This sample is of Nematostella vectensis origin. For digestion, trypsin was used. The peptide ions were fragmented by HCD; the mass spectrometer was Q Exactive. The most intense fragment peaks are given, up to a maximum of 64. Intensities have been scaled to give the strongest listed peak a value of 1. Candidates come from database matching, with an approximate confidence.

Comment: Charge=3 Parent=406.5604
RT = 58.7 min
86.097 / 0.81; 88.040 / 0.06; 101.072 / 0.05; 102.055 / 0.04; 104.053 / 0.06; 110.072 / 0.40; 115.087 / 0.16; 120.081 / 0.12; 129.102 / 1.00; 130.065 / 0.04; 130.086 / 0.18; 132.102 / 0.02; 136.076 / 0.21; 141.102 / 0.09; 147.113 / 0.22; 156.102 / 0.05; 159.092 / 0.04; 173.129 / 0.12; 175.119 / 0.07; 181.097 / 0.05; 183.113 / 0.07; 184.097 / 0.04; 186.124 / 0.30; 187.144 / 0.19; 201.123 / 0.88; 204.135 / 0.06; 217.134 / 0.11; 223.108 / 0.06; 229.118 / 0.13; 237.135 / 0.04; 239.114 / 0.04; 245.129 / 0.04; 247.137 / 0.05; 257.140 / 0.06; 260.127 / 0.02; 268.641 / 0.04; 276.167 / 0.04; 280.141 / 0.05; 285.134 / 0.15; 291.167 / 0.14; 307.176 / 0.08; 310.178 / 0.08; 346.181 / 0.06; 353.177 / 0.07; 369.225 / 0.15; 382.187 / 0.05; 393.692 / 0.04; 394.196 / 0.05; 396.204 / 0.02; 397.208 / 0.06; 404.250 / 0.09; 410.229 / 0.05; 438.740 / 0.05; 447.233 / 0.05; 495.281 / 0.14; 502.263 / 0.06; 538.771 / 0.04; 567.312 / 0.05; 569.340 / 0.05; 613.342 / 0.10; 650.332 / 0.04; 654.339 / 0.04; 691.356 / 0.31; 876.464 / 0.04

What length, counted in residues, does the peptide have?
Length: 10 residues.

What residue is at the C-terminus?
K = lysine.

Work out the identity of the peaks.
147.113	y1
310.178	y2
447.233	y3
691.356	y5
346.181	y5++
410.229	y6++
876.464	y7
438.740	y7++
495.281	y8++
229.118	b2
129.102	y1-H2O
130.086	y1-NH3
88.040	a1
201.123	a2
186.124	int(GK)
217.134	int(PF-CO)
245.129	int(PF)
257.140	int(FH-CO)
285.134	int(FH)
382.187	int(PFH)
86.097	L/I immonium
110.072	H immonium
120.081	F immonium
136.076	Y immonium

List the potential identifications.
DLLGKPFHYK
ID confidence: very strong, 99%
Lower-ranked matches: none

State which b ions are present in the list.
b2.

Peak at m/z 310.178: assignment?
At m/z 310.178 the ion is y2, which denotes the last 2 residues (YK), charge 1+.